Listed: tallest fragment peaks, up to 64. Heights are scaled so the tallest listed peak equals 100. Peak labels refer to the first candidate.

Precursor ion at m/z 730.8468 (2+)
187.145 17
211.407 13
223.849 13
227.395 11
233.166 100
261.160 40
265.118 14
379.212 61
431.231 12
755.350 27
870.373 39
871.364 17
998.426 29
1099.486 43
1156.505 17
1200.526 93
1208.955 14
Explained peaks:
ion	m/z
y3 +GFR	379.212
y6 +NFD	755.350
y7 +D	870.373
y8 +Q	998.426
y9 +T	1099.486
y10 +T	1200.526
b2 +FI	261.160
a2	233.166
Likeliest peptide: FITTQDNFDGFR, 0.99
PTMs: none; Chemical formula: C66H93N17O21; Explained intensity: 77%; Neutral mass: 1459.679 Da

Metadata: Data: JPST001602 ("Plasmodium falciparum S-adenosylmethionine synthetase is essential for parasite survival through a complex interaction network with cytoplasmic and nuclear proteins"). Sample conditions: organism: Plasmodium falciparum; strain: NF54; extract: streptavidin pull-down of biotinylated proteins; method: nanoLC-MS/MS Orbitrap Exploris 480 DDA positive mode. Cleaved with trypsin. Note that fragmentation was by HCD.